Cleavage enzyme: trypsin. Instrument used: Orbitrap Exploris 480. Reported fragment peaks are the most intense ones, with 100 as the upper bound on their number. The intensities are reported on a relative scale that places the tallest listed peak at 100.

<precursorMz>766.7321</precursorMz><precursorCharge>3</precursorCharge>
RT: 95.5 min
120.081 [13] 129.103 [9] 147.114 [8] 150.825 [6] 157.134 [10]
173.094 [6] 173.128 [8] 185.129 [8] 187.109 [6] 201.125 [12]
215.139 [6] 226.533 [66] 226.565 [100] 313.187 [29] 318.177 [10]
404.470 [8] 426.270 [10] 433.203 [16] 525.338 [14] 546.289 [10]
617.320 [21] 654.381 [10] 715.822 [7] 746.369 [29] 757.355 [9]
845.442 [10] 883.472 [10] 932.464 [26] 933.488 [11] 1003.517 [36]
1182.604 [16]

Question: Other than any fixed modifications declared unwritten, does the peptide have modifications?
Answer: No, nothing to report.

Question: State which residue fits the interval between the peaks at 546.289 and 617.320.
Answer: The match is alanine (A): gap 71.031, residue mass 71.037.

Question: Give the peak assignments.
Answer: y1 at 147.11 | y3 at 318.18 | y4 at 433.20 | y5 at 546.29 | y6 at 617.32 | y7 at 746.37 | y8 at 845.44 | y9 at 932.46 | y10 at 1003.52 | b2 at 185.13 | b3 at 313.19 | b4 at 426.27 | b5 at 525.34 | b6 at 654.38 | b11 at 1182.60 | y1-H2O at 129.10 | y2-NH3 at 187.11 | a2 at 157.13

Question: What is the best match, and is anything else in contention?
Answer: LAQLVEDNIDALASVEALDNGK, 0.99

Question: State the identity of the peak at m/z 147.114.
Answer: The peak at m/z 147.114 is the ion y1, which here means the last residue (K), charge 1+.

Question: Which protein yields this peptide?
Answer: Aldehyde dehydrogenase domain-containing protein (FOMPIDRAFT_1131909, S8DX43, Fomitopsis schrenkii), residues 91 to 112.

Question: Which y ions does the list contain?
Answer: y1, y3, y4, y5, y6, y7, y8, y9 and y10.